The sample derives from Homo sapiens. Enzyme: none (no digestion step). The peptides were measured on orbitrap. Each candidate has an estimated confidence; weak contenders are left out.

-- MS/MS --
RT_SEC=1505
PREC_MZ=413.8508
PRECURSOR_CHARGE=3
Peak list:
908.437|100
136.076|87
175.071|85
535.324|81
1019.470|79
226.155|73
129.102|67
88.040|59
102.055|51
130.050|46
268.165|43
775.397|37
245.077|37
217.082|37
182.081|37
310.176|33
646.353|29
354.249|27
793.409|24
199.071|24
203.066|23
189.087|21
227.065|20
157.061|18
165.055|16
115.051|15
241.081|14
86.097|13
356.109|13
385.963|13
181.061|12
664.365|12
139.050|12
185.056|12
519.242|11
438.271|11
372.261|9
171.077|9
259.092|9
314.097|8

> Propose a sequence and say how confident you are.
DSEDEEPKKY [very strong]

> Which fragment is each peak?
y1 at 182.081 | y2 at 310.176 | y3 at 438.271 | y4 at 535.324 | y4^2 at 268.165 | y5 at 664.365 | y6 at 793.409 | y7 at 908.437 | y8^2 at 519.242 | b2 at 203.066 | y5-18 at 646.353 | y6-18 at 775.397 | y8-18 at 1019.470 | b2-18 at 185.056 | b3-18 at 314.097 | a1 at 88.040 | a2 at 175.071 | int SE-28 at 189.087 | int SE-18 at 199.071 | int SE at 217.082 | int PK at 226.155 | int ED-18 at 227.065 | int EE-18 at 241.081 | int ED at 245.077 | int EE at 259.092 | int PKK at 354.249 | immonium E at 102.055 | immonium Y at 136.076

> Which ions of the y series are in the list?
y1, y2, y3, y4, y5, y6, y7 and y8.

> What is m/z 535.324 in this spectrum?
The peak at m/z 535.324 is the ion y4, which here means the last 4 residues (PKKY), charge 1+.

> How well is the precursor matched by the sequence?
The mass error is +0.2 ppm, as the calculated m/z is 413.8507.

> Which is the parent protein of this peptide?
F-BAR domain only protein 2 (FCHO2, Q0JRZ9), residues 346 to 355.